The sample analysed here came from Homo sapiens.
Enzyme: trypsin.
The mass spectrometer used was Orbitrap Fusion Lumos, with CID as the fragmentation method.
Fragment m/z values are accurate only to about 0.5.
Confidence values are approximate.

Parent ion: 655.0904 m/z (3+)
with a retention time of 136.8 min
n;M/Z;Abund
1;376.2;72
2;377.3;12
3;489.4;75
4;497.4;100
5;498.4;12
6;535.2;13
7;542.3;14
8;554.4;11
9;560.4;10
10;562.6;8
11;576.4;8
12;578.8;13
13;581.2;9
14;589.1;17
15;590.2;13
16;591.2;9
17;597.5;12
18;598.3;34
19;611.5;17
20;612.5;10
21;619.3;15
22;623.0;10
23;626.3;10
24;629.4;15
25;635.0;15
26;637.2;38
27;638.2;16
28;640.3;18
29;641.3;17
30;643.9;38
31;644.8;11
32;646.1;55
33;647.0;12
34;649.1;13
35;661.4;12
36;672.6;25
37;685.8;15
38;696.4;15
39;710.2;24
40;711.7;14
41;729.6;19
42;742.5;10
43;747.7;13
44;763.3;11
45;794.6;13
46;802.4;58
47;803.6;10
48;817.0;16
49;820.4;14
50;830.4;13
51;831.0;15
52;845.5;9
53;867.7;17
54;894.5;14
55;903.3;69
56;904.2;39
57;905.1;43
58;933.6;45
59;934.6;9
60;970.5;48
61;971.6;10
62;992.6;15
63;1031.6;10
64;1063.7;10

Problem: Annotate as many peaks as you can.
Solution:
376.2 → y1 +K[TMT6plex]
497.4 → y4^2 +FIK[TMT6plex]
611.5 → y6^2 +ID
696.4 → y8^2 +GL
817.0 → y10^2 +IQ
629.4 → b4
742.5 → b5 +L
970.5 → b7 +ID
794.6 → b10^2 +FIK[TMT6plex]
377.3 → y1 M+1
971.6 → b7 M+1

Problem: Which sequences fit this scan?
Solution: [TMT6plex]-TIQGLIDFIK[TMT6plex]K[TMT6plex]
ID confidence: firm